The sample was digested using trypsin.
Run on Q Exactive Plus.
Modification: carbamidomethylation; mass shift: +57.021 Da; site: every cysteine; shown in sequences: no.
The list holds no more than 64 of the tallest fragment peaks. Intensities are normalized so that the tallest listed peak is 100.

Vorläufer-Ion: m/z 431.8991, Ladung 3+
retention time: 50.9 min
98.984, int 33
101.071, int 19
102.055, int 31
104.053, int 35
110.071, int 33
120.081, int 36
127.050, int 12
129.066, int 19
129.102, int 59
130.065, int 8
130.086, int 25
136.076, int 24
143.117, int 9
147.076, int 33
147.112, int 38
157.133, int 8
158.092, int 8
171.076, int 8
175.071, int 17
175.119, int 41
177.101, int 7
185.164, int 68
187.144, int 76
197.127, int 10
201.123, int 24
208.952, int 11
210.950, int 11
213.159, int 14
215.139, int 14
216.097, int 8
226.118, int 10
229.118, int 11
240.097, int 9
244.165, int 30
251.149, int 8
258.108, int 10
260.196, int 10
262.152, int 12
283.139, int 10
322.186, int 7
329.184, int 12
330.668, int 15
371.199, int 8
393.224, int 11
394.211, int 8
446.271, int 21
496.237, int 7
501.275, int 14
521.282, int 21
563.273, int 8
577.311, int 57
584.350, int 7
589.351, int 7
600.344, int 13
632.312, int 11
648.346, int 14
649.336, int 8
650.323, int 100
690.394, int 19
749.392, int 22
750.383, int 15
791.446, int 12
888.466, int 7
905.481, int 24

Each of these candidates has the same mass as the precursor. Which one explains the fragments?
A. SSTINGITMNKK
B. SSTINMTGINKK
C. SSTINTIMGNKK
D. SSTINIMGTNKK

The peptide is SSTINTIMGNKK (C). Looking at matched b and y ions, we get 4 for A, 4 for B, 7 for C and 4 for D.

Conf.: 99%
Annotation:
M immonium: 104.05
y1-18: 129.10
y1-17: 130.09
a2: 147.08
y1: 147.11
b2: 175.07
b3-18: 258.11
y4: 446.27
y9-17^2: 501.28
y5: 577.31
y6: 690.39
y7: 791.45
y8: 905.48
Likely also present: LVEQAFR (2+, m/z 431.74): y1 175.12, b2 213.16, y2 322.19, y3 393.22, y4 521.28, y5 650.32, y6 749.39